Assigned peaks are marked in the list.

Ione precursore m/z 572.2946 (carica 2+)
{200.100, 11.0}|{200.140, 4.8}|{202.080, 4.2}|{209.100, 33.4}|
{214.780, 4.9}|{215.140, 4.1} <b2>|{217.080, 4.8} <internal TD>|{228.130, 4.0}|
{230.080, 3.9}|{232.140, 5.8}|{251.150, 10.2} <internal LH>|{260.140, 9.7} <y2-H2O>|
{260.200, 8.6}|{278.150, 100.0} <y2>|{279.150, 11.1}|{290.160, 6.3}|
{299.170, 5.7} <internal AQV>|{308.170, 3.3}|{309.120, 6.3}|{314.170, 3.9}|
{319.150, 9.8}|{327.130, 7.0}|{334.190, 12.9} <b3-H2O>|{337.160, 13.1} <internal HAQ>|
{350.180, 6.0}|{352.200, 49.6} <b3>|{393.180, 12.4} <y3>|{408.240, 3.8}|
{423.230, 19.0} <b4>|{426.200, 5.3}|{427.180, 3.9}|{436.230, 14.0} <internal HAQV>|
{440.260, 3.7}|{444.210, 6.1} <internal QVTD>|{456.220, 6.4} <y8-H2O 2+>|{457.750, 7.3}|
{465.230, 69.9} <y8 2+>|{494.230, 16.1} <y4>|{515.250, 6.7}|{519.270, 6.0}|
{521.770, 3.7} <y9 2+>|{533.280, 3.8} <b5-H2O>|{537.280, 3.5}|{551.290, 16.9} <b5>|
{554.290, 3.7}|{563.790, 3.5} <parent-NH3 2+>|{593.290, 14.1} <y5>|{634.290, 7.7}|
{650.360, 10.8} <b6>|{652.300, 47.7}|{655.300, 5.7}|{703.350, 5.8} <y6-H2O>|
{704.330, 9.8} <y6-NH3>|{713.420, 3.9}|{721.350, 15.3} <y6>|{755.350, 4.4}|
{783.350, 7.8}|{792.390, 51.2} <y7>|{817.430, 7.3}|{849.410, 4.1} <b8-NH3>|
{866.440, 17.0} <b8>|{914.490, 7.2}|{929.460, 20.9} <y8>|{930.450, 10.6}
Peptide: TLHAQVTDMK
Confidence: high, 99%
PTMs: none | Mass error: -0.7 ppm | Bonds covered: 8 of 9 | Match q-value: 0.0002 | Protein: Myosin-9 (Myh9, Q62812) | Location: 1362-1371 | Precursor neutral mass: 1142.575 Da | Residues whose order the peaks leave open: M9-K10

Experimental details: The material is from Rattus norvegicus. Enzymatic digestion was performed using trypsin. Recorded on Q Exactive HF-X.